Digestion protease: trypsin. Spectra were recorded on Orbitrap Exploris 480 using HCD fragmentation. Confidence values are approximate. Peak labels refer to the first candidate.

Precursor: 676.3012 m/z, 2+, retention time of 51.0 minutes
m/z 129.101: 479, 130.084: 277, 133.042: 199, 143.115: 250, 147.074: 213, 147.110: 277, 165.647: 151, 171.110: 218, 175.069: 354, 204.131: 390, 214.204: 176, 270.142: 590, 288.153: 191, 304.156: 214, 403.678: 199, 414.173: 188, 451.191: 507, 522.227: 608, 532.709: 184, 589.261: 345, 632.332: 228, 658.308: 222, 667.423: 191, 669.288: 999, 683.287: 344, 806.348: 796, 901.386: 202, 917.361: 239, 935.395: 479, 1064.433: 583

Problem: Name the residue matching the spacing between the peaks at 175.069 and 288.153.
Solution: gap=113.084; residue=leucine or isoleucine (L/I); residue mass=113.084

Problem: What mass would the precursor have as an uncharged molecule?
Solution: Neutral mass = 2 × (m/z − 1.00728) = 1350.588 Da.

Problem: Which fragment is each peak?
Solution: 129.101 y1-H2O | 130.084 y1-NH3 | 133.042 imm(C(cam)) | 147.074 a2 | 147.110 y1 | 175.069 b2 | 204.131 y2 | 270.142 b3-H2O | 288.153 b3 | 403.678 y7^2 | 414.173 EHF internal | 451.191 y4 | 522.227 y5 | 589.261 y10^2 | 669.288 y6 | 683.287 b6 | 806.348 y7 | 901.386 b8 | 935.395 y8 | 1064.433 y9

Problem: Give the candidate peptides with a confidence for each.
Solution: SSLEEHFASC[Carbamidomethyl]GK
Assignment confidence: 99%

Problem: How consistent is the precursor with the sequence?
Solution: Compared with the calculated m/z (676.3010), the error amounts to +0.3 ppm.

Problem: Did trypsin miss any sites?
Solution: No missed cleavages.